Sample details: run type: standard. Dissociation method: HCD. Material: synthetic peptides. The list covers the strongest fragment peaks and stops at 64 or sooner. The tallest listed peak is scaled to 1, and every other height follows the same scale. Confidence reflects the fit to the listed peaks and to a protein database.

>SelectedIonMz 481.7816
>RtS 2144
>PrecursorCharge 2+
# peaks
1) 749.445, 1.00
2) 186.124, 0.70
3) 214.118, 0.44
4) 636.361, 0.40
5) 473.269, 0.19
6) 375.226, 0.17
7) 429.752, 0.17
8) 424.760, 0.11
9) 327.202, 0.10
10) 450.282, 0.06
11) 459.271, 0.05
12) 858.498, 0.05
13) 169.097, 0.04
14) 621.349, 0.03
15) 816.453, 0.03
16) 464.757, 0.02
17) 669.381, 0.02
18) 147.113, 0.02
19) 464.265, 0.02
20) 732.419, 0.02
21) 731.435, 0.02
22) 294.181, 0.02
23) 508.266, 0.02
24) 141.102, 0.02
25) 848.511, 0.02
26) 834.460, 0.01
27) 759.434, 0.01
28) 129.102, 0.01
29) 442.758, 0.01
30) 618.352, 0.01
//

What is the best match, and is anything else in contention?
1) NVLWRFK	0.99

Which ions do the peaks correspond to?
{"y1-H2O": 129.102, "y1": 147.113, "a2": 186.124, "b2": 214.118, "y2": 294.181, "b3": 327.202, "y5^2": 375.226, "y6^2": 424.760, "y3": 450.282, "precursor-NH3^2": 473.269, "y4-H2O": 618.352, "y4": 636.361, "b5": 669.381, "y5-NH3": 732.419, "y5": 749.445, "b6": 816.453, "y6": 848.511}

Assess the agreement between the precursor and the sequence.
The m/z calculates to 481.7822, so the error is -1.2 ppm.